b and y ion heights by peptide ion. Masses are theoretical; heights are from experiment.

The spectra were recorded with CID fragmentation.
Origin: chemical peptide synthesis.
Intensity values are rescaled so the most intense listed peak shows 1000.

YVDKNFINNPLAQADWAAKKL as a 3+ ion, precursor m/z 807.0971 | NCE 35
957.515;1000 <y17 2+>
716.445;660 <y6>
1079.076;660 <y19 2+>
900.494;570 <y16 2+>
1101.605;510 <y10>
770.418;470 <y14 2+>
656.375;380 <y12 2+>
1080.547;360 <b19 2+>
767.372;350 <b6>
902.509;300 <y8>
852.423;290 <b15 2+>
1108.542;280 <b9>
713.396;260 <y13 2+>
1021.563;260 <y18 2+>
1030.568;260 <y9>
831.472;250 <y7>
880.456;230 <b7>
994.499;220 <b8>
620.304;210 <b5>
826.960;210 <y15 2+>
554.775;190 <b9 2+>
603.301;190 <b10 2+>
695.362;170 <b12 2+>
659.843;140 <b11 2+>
945.463;140 <b16 2+>
1144.595;120 <b20 2+>
980.981;110 <b17 2+>
530.366;100 <y5>
1016.500;100 <b18 2+>
1311.742;100 <y12>
358.726;90 <y6 2+>
459.329;90 <y4>
506.261;90 <b4>
607.848;90 <y11 2+>
260.197;80 <y2>
515.788;80 <y9 2+>
1214.689;80 <y11>
551.306;70 <y10 2+>
1389.716;70 <b12>
263.139;60 <b2>
378.166;60 <b3>
388.292;60 <y3>
1128.610;60 <y20 2+>
497.753;40 <b8 2+>
1205.595;40 <b10>
1318.679;40 <b11>
384.190;30 <b6 2+>
440.732;30 <b7 2+>
451.758;30 <y8 2+>
416.240;20 <y7 2+>
1425.785;20 <y13>
1703.839;20 <b15>
310.656;10 <b5 2+>
1539.828;10 <y14>

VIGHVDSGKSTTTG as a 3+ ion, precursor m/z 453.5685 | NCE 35
573.773;1000 <y12 2+>
642.333;380 <b13 2+>
630.315;320 <y13 2+>
591.809;280 <b12 2+>
213.160;130 <b2>
407.240;110 <b4>
177.087;70 <y2>
379.182;70 <y4>
621.336;50 <b6>
311.171;40 <b6 2+>
447.246;40 <b9 2+>
427.199;30 <y9 2+>
541.285;30 <b11 2+>
383.198;20 <b8 2+>
506.309;20 <b5>
651.331;20 <y7>
738.363;20 <y8>
853.390;20 <y9>
952.458;20 <y10>
270.181;10 <b3>
278.135;10 <y3>
354.687;10 <b7 2+>
369.685;10 <y8 2+>
765.389;10 <b8>

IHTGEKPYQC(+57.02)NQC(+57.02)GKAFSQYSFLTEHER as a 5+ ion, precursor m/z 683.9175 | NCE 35
788.016;1000 <y19 3+>
671.311;593 <y5>
784.395;271 <y6>
251.150;220 <b2>
807.881;220 <y13 2+>
917.408;220 <y22 3+>
666.357;186 <b6>
570.263;153 <y4>
673.977;153 <b17 3+>
931.463;153 <y7>
441.220;136 <y3>
800.028;136 <b20 3+>
829.039;136 <b21 3+>
871.928;136 <y14 2+>
734.673;119 <y18 3+>
466.235;85 <y7 2+>
664.806;85 <b11 2+>
702.988;85 <b18 3+>
745.674;85 <b19 3+>
878.062;85 <b22 3+>
1018.495;85 <y8>
336.159;68 <y5 2+>
392.701;68 <y6 2+>
509.751;68 <y8 2+>
591.283;68 <y9 2+>
653.972;68 <y16 3+>
763.410;68 <b7>
837.362;68 <b14 2+>
600.629;51 <y15 3+>
607.785;51 <b10 2+>
728.836;51 <b12 2+>
772.362;51 <y12 2+>
808.851;51 <b13 2+>
830.702;51 <y20 3+>
885.057;51 <y21 3+>
900.439;51 <y15 2+>
304.162;34 <y2>
352.198;34 <b3>
601.275;34 <b15 3+>
624.954;34 <b16 3+>
655.312;34 <y10 2+>
696.658;34 <y17 3+>
698.828;34 <y11 2+>
901.409;34 <b15 2+>
980.455;34 <y16 2+>
1118.007;34 <b19 2+>
538.262;17 <b5>
539.570;17 <b13 3+>
581.621;17 <y14 3+>
915.756;17 <b23 3+>
1101.505;17 <y18 2+>

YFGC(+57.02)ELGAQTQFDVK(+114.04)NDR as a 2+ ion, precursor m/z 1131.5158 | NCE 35
1492.714;1000 <y12>
1236.597;840 <y9>
745.395;730 <y5>
646.327;630 <y4>
1007.490;600 <y7>
976.450;560 <y16 2+>
860.422;550 <y6>
1364.655;480 <y10>
1435.692;330 <y11>
1605.798;300 <y13>
1026.435;220 <b9>
746.861;200 <y12 2+>
898.376;180 <b8>
1517.637;180 <b13>
404.189;170 <y3>
770.318;160 <b6>
1858.843;130 <b15>
1616.705;120 <b14>
1255.541;110 <b11>
1402.610;90 <b12>
657.234;70 <b5>
827.339;70 <b7>
1734.841;70 <y14>
803.403;60 <y13 2+>
867.924;40 <y14 2+>
947.939;40 <y15 2+>
1135.549;40 <y8>
528.191;30 <b4>
718.350;30 <y11 2+>
1049.984;30 <y17 2+>
1972.886;30 <b16>
368.160;20 <b3>
682.831;20 <y10 2+>
618.802;10 <y9 2+>
1951.893;10 <y16>

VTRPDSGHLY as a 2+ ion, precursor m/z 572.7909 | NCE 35
482.254;1000 <b9 2+>
425.712;730 <b8 2+>
472.733;170 <y8 2+>
850.417;160 <b8>
963.501;130 <b9>
182.081;120 <y1>
944.458;80 <y8>
346.156;60 <y6 2+>
295.165;50 <y2>
357.224;40 <b3>
713.358;40 <b7>
523.257;30 <y9 2+>
788.357;30 <y7>
432.224;20 <y3>
454.277;10 <b4>
489.246;10 <y4>
1045.506;10 <y9>

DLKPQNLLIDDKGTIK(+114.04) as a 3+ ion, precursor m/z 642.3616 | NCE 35
784.936;1000 <y13 2+>
890.458;989 <y7>
1003.542;579 <y8>
922.536;511 <b8>
809.452;398 <b7>
633.340;375 <b11 2+>
502.275;341 <y8 2+>
696.367;318 <b6>
848.983;273 <y14 2+>
775.431;250 <y6>
405.229;239 <b7 2+>
660.404;171 <y5>
776.422;171 <b14 2+>
558.817;148 <y9 2+>
461.771;125 <b8 2+>
1116.626;125 <y9>
445.733;114 <y7 2+>
1035.620;114 <b9>
575.827;102 <b10 2+>
905.525;102 <y15 2+>
330.706;91 <y5 2+>
357.213;91 <b3>
697.388;91 <b12 2+>
832.965;80 <b15 2+>
229.118;68 <b2>
388.219;68 <y6 2+>
518.313;68 <b9 2+>
582.325;68 <b5>
1265.674;68 <b11>
348.687;45 <b6 2+>
736.409;45 <y12 2+>
261.156;34 <y1>
454.266;34 <b4>
672.380;34 <y11 2+>
1150.647;34 <b10>
227.637;23 <b4 2+>
374.240;23 <y2>
532.309;23 <y4>
475.287;11 <y3>

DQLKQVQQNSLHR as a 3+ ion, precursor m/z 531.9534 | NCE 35
675.884;1000 <y11 2+>
619.342;924 <y10 2+>
626.337;609 <y5>
754.395;554 <y6>
244.093;467 <b2>
512.294;457 <y4>
425.262;272 <y3>
712.399;250 <b6>
357.177;239 <b3>
312.178;217 <y2>
613.330;196 <b5>
710.371;174 <b12 2+>
484.762;141 <b8 2+>
840.457;141 <b7>
420.732;130 <b7 2+>
485.272;130 <b4>
555.294;130 <y9 2+>
491.265;109 <y8 2+>
585.299;109 <b10 2+>
175.119;98 <y1>
441.731;87 <y7 2+>
313.672;76 <y5 2+>
377.701;65 <y6 2+>
882.454;65 <y7>
243.140;43 <b4 2+>
256.651;43 <y4 2+>
541.783;33 <b9 2+>
739.913;33 <y12 2+>
968.516;33 <b8>
981.522;22 <y8>
307.169;11 <b5 2+>
641.841;11 <b11 2+>

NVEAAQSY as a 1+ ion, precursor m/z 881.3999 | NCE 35
700.326;1000 <b7>
613.294;550 <b6>
485.235;360 <b5>
468.209;230 <y4>
668.289;200 <y6>
414.198;180 <b4>
397.172;120 <y3>
539.246;110 <y5>
343.161;70 <b3>
767.357;20 <y7>